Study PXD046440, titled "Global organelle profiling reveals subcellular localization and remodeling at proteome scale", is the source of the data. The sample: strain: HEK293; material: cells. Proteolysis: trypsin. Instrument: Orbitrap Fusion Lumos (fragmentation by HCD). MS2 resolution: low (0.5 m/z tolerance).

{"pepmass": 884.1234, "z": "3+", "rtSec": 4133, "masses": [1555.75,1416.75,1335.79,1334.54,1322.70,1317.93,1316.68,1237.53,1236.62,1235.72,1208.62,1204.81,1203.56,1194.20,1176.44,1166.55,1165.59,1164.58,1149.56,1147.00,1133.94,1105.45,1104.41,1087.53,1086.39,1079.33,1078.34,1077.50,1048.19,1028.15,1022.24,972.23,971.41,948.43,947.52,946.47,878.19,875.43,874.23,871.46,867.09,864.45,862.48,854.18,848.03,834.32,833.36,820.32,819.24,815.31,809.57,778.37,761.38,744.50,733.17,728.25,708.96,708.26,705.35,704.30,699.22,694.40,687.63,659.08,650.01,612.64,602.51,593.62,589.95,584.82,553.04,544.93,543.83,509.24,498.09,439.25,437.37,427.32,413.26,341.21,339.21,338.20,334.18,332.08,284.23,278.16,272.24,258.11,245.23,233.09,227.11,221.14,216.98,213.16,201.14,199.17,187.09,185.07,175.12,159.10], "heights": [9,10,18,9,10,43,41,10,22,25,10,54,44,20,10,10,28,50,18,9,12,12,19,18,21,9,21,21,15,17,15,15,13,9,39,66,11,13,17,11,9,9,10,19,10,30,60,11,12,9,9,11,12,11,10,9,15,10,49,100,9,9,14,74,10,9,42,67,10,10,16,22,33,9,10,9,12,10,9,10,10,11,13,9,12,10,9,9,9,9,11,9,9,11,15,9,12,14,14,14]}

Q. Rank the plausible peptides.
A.
#1 DRPLQDEYSVLVASMLEPAVVYR [0.99]

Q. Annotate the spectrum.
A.
175.12	y1+
185.07	b3++
338.20	y2+
341.21	a3+
509.24	b8++
602.51	b10++
659.08	b11++
704.30	y6+
705.35	y6+ isotope
708.26	b12++ or b6-NH3+
778.37	b14-H2O++
833.36	y7+
834.32	y7+ isotope
878.19	precursor-H2O+++
946.47	y8+
947.52	y8+ isotope
1077.50	y9+
1086.39	b9-H2O+
1087.53	b9-H2O+ isotope
1104.41	b9+
1105.45	b9+ isotope
1164.58	y10+
1165.59	y10+ isotope
1203.56	b10+
1235.72	y11+
1236.62	y11+ isotope
1316.68	b11+
1555.75	b14-H2O+

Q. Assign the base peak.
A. m/z 704.30 is due to y6+, that is, the last 6 residues (PAVVYR), charge 1+.

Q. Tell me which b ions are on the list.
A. b3, b8, b9, b10 and b11.

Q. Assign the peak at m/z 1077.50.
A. Peak at m/z 1077.50, assigned y9+: the last 9 residues (MLEPAVVYR), charge 1+.

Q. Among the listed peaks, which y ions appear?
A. y1, y2, y6, y7, y8, y9, y10 and y11.